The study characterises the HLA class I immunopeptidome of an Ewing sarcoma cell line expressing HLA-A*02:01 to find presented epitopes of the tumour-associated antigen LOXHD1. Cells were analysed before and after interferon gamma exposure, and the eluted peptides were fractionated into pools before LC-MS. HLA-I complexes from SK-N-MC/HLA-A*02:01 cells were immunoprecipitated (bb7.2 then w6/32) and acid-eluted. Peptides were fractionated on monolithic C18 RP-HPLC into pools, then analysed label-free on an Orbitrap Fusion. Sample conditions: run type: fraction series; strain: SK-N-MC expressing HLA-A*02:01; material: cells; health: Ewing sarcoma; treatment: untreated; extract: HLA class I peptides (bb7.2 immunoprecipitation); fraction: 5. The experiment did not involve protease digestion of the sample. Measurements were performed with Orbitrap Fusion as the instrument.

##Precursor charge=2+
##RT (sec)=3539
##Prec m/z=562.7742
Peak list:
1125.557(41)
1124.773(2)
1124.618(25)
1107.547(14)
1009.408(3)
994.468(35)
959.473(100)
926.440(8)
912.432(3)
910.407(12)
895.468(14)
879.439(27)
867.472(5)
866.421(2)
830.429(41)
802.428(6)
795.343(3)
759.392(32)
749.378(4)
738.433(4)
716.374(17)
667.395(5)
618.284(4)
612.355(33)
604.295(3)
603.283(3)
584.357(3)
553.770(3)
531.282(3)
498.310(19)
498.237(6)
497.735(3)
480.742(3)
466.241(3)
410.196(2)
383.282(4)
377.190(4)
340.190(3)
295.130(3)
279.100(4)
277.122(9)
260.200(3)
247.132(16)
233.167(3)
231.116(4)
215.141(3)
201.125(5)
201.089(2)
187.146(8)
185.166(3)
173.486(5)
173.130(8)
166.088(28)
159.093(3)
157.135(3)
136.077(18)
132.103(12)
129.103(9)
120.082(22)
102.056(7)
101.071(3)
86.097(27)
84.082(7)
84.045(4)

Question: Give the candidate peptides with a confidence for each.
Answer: RLLDNM[+15.9949]AEF
ID confidence: very high

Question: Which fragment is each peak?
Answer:
mz,ion
84.05,E-H2O immonium
86.10,L/I immonium
102.06,E immonium
120.08,F immonium
166.09,y1+
201.09,internal AE
277.12,y2-H2O+
295.13,y2+
383.28,b3+
498.31,b4+
553.77,precursor-H2O++
584.36,a5+
612.36,b5+
759.39,b6+
830.43,b7+
959.47,b8+

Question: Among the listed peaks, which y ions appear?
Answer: y1 and y2.